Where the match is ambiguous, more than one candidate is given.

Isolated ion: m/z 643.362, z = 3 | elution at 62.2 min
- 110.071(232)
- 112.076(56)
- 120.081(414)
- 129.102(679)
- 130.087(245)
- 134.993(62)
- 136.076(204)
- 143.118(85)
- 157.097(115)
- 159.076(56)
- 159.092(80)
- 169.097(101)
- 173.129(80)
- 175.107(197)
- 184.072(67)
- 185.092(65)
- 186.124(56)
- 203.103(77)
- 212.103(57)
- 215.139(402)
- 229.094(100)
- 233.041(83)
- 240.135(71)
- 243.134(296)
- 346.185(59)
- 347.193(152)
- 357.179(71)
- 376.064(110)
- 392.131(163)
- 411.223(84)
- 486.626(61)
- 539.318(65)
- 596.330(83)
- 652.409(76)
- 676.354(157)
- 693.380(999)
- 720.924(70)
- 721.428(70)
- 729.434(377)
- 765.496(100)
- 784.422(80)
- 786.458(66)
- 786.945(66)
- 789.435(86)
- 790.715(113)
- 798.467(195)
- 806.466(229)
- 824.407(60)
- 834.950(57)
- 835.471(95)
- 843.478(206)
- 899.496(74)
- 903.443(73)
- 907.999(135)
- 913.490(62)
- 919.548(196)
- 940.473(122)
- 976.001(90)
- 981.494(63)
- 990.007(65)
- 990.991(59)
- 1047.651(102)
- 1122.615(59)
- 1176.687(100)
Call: LENNPALEKLLPHIRGN
Posterior probability: 0.99
PTMs: none | Elemental formula: C85H142N26O25 | Intensity explained: 50% | Bonds covered: 11 of 16 | Protein: Large ribosomal subunit protein uL10 (RPLP0, P05388) | Location: 69-85 | Species: Homo sapiens | Measured neutral mass: 1927.064 Da
Fragment matches: y6+ at 693.380; a2+ at 215.139; y13++ at 729.434; b2+ at 243.134; imm H at 110.071; y7+ at 806.466; y15++ at 843.478; y8+ at 919.548; y6-NH3+ at 676.354; y6++ at 347.193; y16++ at 907.999; y9+ at 1047.651; internal-PA at 169.097; internal-NN at 229.094; y10+ at 1176.687; y7-NH3+ at 789.435; internal-PALE at 411.223; y5+ at 596.330; b3+ at 357.179; y13-NH3++ iso1 at 721.428; y13-NH3++ at 720.924; y14++ at 786.458; internal-PALEK at 539.318; y3+ at 346.185; b10+ at 1122.615; internal-NP at 212.103

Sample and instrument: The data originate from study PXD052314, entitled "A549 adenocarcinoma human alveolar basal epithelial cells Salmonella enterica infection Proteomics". Species in the dataset: Escherichia coli and Homo sapiens. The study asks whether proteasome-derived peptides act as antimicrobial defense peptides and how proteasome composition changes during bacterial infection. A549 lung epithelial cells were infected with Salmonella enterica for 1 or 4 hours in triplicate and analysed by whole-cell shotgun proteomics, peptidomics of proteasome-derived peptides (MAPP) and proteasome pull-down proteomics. Conditions of this sample: strain: A549; material: cells. These peptides were analyzed without prior protease digestion. Mass spectrometer: Orbitrap Exploris 480. Fragmentation method: HCD.